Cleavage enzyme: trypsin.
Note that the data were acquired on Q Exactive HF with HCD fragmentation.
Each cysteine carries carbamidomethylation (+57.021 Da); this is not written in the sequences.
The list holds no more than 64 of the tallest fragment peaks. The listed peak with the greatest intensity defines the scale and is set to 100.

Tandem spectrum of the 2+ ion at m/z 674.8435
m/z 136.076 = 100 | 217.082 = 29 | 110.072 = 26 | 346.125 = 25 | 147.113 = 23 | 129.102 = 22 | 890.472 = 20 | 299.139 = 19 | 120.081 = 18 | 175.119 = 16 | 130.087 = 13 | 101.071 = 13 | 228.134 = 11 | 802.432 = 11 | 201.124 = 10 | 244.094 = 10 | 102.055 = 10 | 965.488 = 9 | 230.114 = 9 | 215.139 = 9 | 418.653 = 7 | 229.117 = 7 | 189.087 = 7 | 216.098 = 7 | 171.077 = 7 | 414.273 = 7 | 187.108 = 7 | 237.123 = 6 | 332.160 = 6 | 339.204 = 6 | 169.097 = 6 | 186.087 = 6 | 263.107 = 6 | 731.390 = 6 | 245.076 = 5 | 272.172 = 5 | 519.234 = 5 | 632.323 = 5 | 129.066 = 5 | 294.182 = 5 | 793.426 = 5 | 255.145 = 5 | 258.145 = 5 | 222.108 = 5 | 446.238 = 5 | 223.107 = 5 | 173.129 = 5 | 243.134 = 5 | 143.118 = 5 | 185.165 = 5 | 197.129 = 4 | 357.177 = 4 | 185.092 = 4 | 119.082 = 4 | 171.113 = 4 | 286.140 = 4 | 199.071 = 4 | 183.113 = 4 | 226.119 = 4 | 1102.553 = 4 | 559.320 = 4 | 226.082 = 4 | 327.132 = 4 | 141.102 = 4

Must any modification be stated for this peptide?
No.

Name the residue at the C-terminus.
Lysine [K].

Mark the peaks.
y1 +K at 147.113; y4 +QGN at 446.238; y5 +L at 559.320; y7 +AY at 793.426; y8 +P at 890.472; b2 +TD at 217.082; b3 +E at 346.125; y1-H2O at 129.102; y1-NH3 at 130.087; b2-H2O at 199.071; a2 at 189.087; PAY internal at 332.160; Q immonium at 101.071; E immonium at 102.055; Y immonium at 136.076

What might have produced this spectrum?
TDELPAYLQGNK
Confidence in the match: very strong
Another precursor seems to contribute: YYTYDNTHYAVISCPR, 3+, precursor 674.97. Ions: y1 at 175.119; y2 at 272.172; b2 at 327.132; y4 at 519.234; y5 at 632.323; y6 at 731.390; y8 at 965.488; y9 at 1102.553